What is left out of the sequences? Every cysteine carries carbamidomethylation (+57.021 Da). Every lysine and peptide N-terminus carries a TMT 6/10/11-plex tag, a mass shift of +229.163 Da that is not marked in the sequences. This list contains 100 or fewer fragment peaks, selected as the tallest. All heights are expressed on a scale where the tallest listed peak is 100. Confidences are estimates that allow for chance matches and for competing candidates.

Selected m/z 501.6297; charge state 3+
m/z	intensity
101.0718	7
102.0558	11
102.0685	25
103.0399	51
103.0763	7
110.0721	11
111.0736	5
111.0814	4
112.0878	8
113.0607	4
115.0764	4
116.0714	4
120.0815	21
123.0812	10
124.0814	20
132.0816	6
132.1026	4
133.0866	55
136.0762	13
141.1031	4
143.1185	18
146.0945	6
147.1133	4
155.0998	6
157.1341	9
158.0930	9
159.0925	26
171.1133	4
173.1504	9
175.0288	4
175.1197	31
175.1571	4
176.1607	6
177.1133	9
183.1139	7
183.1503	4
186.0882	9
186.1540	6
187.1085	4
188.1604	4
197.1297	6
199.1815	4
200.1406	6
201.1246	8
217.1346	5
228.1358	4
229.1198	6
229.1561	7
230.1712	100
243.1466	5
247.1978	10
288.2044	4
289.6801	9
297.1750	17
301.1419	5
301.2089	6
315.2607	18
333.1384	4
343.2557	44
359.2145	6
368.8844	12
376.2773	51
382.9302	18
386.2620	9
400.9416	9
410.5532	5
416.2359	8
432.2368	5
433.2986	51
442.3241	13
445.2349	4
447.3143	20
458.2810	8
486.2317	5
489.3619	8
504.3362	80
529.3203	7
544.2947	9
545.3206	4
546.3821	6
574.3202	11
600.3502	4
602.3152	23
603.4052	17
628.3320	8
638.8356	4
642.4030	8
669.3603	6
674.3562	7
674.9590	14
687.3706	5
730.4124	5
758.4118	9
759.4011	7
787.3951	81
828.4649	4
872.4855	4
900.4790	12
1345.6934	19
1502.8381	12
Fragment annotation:
imm(E) 102.0558
imm(W) 159.0925
internal-VAG 228.1358
intact tag 230.1712
b1+ 359.2145
y1+ 376.2773
b2+ 416.2359
y2+ 433.2986
y3+ 504.3362
a3+ 574.3202
b3+ 602.3152
y4+ 603.4052
a5+ 759.4011
b5+ 787.3951
a6+ 872.4855
b6+ 900.4790
Top candidate: EGWANLVAGK
Assignment confidence: 99%
Not ruled out: none found
Mods: only the fixed ones
Elemental formula: C63[13C]8H113N15[15N]2O18
Calculated monoisotopic mass: 1501.8659 Da
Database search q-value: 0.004
Species: Cupriavidus necator
Neutral mass: 1501.867 Da
Cleavage: one end was not made by the enzyme

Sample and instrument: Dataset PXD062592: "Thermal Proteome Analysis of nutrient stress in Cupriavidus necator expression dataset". Organism of origin: Cupriavidus necator H16. Conditions of this sample: strain: H16; material: cells. Proteins were digested with trypsin. MS used: Q Exactive. Multiply charged fragments may be listed at their singly charged m/z, since the data were charge-deconvoluted.